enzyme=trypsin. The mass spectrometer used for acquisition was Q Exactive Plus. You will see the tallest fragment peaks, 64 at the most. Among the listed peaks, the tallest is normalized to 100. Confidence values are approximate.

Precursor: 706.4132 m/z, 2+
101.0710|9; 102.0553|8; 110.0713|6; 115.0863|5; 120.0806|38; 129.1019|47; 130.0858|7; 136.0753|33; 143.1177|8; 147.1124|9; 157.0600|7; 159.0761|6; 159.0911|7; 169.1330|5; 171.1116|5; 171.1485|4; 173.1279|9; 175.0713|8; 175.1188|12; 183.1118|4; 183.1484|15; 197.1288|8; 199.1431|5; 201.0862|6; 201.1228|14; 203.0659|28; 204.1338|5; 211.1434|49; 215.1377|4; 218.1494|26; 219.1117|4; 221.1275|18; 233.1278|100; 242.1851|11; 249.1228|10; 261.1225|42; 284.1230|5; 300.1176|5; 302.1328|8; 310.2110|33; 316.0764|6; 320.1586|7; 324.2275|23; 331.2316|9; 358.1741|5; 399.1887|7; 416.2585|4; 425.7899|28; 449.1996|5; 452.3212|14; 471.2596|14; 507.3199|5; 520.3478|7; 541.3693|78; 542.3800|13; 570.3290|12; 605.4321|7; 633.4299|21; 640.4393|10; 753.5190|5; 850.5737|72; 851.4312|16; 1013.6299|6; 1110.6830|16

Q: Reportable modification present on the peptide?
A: No reportable modification.

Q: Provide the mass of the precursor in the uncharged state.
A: Evaluating 2 × (m/z − 1.00728) gives 1410.812 Da.

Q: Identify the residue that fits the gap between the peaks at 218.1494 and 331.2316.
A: Subtraction gives 113.0822, which matches the residue mass of leucine or isoleucine (L/I) (113.0841).

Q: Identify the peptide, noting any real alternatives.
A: SDVPYPLVPLIKA 0.99

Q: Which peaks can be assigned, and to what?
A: y2 (218.1494); y3 (331.2316); y5 (541.3693); y6 (640.4393); y7 (753.5190); y8 (850.5737); y8²⁺ (425.7899); y9 (1013.6299); y9²⁺ (507.3199); y10 (1110.6830); b2 (203.0659); b3 (302.1328); b4 (399.1887); y2-NH3 (201.1228); b3-H2O (284.1230); a2 (175.0713); PLV internal (310.2110); PLI internal (324.2275); PYP internal (358.1741); PLIK internal (452.3212); PYPL internal (471.2596); PLVPL internal (520.3478); PYPLV internal (570.3290); PLVPLI internal (633.4299); immonium Y (136.0753)

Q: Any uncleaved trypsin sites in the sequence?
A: Count: 1. Location: after K12.

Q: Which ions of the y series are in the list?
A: y2, y3, y5, y6, y7, y8, y9 and y10.

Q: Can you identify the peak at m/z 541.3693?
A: m/z 541.3693 represents y5, namely the last 5 residues (PLIKA), charge 1+.

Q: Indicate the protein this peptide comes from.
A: Steroid 5-alpha reductase C-terminal domain-containing protein (PHATRDRAFT_48600, B7G7U2), residues 348 to 360.